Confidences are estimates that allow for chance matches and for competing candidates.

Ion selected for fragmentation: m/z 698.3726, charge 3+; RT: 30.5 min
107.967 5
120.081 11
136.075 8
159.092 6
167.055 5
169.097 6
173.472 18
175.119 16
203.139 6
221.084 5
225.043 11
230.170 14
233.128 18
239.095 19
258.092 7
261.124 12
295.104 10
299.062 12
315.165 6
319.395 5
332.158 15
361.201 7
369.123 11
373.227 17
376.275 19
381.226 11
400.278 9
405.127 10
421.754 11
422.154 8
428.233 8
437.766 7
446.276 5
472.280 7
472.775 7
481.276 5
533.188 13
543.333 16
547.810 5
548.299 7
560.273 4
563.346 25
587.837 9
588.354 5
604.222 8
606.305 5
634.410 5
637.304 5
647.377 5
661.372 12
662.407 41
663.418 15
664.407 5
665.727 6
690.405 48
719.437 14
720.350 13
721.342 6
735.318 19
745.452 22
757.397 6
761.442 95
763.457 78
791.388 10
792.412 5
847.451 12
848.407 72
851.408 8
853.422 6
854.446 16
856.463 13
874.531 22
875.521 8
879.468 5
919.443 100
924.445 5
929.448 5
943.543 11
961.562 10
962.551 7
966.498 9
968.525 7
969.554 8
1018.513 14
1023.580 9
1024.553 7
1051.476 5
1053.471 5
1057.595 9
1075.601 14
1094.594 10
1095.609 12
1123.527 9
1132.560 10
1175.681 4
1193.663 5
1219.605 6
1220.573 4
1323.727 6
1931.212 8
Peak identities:
m/z 175.119: y1
m/z 446.276: y4
m/z 606.305: y5
m/z 720.350: y6
m/z 791.388: y7
m/z 848.407: y8
m/z 919.443: y9
m/z 1018.513: y10
m/z 1132.560: y11
m/z 1219.605: y12
m/z 543.333: b3
m/z 690.405: b4
m/z 761.442: b5
m/z 874.531: b6
m/z 961.562: b7
m/z 1075.601: b8
m/z 943.543: b7-H2O
m/z 1057.595: b8-H2O
m/z 662.407: a4
m/z 315.165: internal-LSN
m/z 120.081: imm. F
m/z 230.170: cleaved tag
Possible identities:
- (+229.16)-EALFALSNVAGANC(+57.02)ATVR | 99%
Mods: a TMT 6/10/11-plex tag on the N-terminus and carbamidomethylation on C14
Monoisotopic mass: 2092.0938 Da
Precursor error: +1.0 ppm
Share of listed intensity explained: 41%
Protein match: Importin subunit alpha (CHLRE_02g094350v5, A0A2K3E1G3)
Position in protein: 548-565

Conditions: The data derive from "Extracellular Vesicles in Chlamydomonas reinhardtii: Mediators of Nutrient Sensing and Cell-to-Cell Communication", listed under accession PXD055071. Species sampled: Chlamydomonas reinhardtii. Sample details: material: extracellular vesicles from culture medium. The digestion used trypsin. Instrument used: Orbitrap Fusion. Fragmentation used: HCD.